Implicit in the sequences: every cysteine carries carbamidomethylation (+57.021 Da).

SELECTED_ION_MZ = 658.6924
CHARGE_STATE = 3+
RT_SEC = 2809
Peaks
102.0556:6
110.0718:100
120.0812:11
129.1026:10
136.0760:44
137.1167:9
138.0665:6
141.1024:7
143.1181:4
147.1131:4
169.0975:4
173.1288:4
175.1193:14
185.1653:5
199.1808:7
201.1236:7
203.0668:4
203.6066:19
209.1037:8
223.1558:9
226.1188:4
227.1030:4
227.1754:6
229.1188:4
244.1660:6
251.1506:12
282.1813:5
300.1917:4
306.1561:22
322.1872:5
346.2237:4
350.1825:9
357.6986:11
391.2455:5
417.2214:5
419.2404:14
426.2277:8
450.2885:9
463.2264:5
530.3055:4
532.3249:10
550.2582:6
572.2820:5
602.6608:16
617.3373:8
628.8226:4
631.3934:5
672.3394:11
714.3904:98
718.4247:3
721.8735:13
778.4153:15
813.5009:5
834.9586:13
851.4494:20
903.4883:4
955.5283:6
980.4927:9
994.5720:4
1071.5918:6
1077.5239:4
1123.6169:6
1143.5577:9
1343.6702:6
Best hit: PAHLIVSLYEHPSINQR (prob. 99%)
PTMs: none
Chemical formula: C89H140N26O25
Calculated mass: 1973.0483 Da
Precursor mass error: +3.6 ppm
Bonds covered: 14 of 16
Observed mass: 1973.055 Da
Peak annotations: [(175.1193, "y(1)"), (417.2214, "y(3)"), (530.3055, "y(4)"), (617.3373, "y(5)"), (714.3904, "y(6)"), (357.6986, "y(6)²⁺"), (851.4494, "y(7)"), (426.2277, "y(7)²⁺"), (980.4927, "y(8)"), (1143.5577, "y(9)"), (572.2820, "y(9)²⁺"), (628.8226, "y(10)²⁺"), (1343.6702, "y(11)"), (672.3394, "y(11)²⁺"), (721.8735, "y(12)²⁺"), (778.4153, "y(13)²⁺"), (834.9586, "y(14)²⁺"), (903.4883, "y(15)²⁺"), (602.6608, "y(15)³⁺"), (169.0975, "b(2)"), (306.1561, "b(3)"), (419.2404, "b(4)"), (532.3249, "b(5)"), (631.3934, "b(6)"), (718.4247, "b(7)"), (994.5720, "b(9)"), (1123.6169, "b(10)"), (813.5009, "b(8)-H2O"), (141.1024, "a(2)"), (391.2455, "a(4)"), (173.1288, "internal SL-CO"), (199.1808, "internal LI-CO"), (201.1236, "internal SL"), (209.1037, "internal AH"), (223.1558, "internal HL-CO"), (227.1754, "internal LI"), (251.1506, "internal HL"), (282.1813, "internal IVS-H2O"), (300.1917, "internal IVS"), (322.1872, "internal AHL"), (102.0556, "Imm-E"), (110.0718, "Imm-H"), (136.0760, "Imm-Y")]

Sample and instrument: Origin (species): Homo sapiens. The sample: strain: HEK293; material: cells; method: SILAC labelling; fraction: 09. Enzyme used for proteolysis: trypsin. Fragmentation mode: HCD.